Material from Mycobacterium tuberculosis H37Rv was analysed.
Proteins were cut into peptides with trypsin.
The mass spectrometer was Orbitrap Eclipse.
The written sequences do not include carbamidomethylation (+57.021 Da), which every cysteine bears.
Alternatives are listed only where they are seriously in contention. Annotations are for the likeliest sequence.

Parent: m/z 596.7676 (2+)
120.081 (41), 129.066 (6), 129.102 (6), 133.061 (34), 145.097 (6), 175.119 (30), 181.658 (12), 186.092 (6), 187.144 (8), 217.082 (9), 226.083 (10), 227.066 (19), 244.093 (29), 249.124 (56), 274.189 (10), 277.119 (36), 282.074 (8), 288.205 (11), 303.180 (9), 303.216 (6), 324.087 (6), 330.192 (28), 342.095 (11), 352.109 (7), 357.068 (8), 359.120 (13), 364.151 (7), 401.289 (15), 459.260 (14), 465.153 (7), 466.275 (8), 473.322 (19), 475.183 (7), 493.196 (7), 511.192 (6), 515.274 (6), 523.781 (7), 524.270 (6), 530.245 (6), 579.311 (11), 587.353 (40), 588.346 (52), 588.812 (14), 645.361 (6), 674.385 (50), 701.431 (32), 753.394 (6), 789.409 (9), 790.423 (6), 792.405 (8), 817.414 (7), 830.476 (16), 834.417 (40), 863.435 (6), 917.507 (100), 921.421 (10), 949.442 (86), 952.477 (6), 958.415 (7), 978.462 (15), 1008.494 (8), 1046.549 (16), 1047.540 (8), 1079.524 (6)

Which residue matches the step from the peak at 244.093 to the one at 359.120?
It works out to 115.027, which fits aspartate (D) (residue mass 115.027).

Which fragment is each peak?
y1 175.119 | y2 288.205 | y3 401.289 | y5 587.353 | y6 674.385 | y7 834.417 | y8 949.442 | b2 244.093 | b3 359.120 | y9-H2O++ 530.245 | b2-H2O 226.083 | b2-NH3 227.066 | b3-NH3 342.095

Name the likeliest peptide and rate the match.
DQDCSGELLR, probability 0.99
Probably co-isolated: FESEIDAVRK (2+), giving b2 277.119 | y2 303.216 | b3 364.151 | y4 473.322 | b4 493.196 | y5 588.346 | y6 701.431 | y7 830.476 | y8 917.507 | y9 1046.549